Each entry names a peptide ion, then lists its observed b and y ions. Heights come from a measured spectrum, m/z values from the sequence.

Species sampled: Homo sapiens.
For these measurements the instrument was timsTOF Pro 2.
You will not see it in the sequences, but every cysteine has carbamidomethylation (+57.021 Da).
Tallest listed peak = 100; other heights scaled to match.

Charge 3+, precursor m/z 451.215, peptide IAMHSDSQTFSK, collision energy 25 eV
234.145  34 = y2
381.213  49 = y3
482.261  11 = y4
518.738  85 = y9++
584.259  51 = y10++
603.266  44 = b11++
610.320  23 = y5
619.777  100 = y11++
655.287  54 = b6
697.352  33 = y6
742.319  73 = b7
812.378  23 = y7
899.411  25 = y8
1036.469  10 = y9

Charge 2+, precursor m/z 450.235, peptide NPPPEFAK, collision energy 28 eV
309.156  16 = b3
365.218  30 = y3
494.261  61 = y4
591.314  100 = y5
688.366  72 = y6
785.419  13 = y7

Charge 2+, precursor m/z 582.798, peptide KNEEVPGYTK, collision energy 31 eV
248.160  78 = y2
372.188  57 = b3
411.224  31 = y3
468.245  33 = y4
501.230  46 = b4
565.298  100 = y5
600.299  56 = b5
664.366  28 = y6
697.352  49 = b6
754.373  44 = b7
1018.484  14 = b9
1036.495  14 = y9

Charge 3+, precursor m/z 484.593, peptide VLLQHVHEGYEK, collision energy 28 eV
276.155  37 = y2
381.674  35 = y6++
439.219  17 = y3
496.240  62 = y4
499.738  79 = y8++
563.767  80 = y9++
591.361  44 = b5
620.309  100 = y10++
625.283  81 = y5
676.852  85 = y11++
762.342  76 = y6
861.410  40 = y7
998.469  25 = y8

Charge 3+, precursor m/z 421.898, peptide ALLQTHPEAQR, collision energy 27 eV
300.659  13 = y5++
303.178  33 = y2
369.188  18 = y6++
374.215  8 = y3
419.712  10 = y7++
481.259  3 = b9++
483.741  26 = y8++
503.257  12 = y4
540.283  26 = y9++
596.825  17 = y10++
600.310  100 = y5
737.369  17 = y6
838.417  25 = y7
966.475  3 = y8

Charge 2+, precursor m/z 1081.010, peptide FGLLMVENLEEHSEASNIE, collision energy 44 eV
318.181  37 = b3
375.187  100 = y3
431.265  61 = b4
462.219  81 = y4
562.306  61 = b5
661.374  54 = b6
790.417  42 = b7
886.390  88 = y8
1015.433  51 = y9
1017.544  23 = b9
1144.475  39 = y10
1275.629  40 = b11
1500.645  19 = y13

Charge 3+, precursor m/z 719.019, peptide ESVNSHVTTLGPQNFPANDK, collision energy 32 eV
346.174  67 = y6++
376.183  27 = y3
447.220  52 = y4
515.751  49 = y9++
544.262  51 = y10++
544.273  100 = y5
651.328  27 = y12++
654.284  24 = b6
691.341  24 = y6
701.852  56 = y13++
732.857  67 = b14++
753.353  11 = b7
805.384  27 = y7
806.392  49 = b15++
854.400  24 = b8
920.453  41 = y17++
955.448  54 = b9
1030.495  23 = y9
1068.532  52 = b10
1125.553  54 = b11

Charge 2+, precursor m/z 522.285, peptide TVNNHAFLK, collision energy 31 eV
260.197  75 = y2
407.265  64 = y3
615.361  39 = y5
729.404  100 = y6
843.447  20 = y7
897.458  21 = b8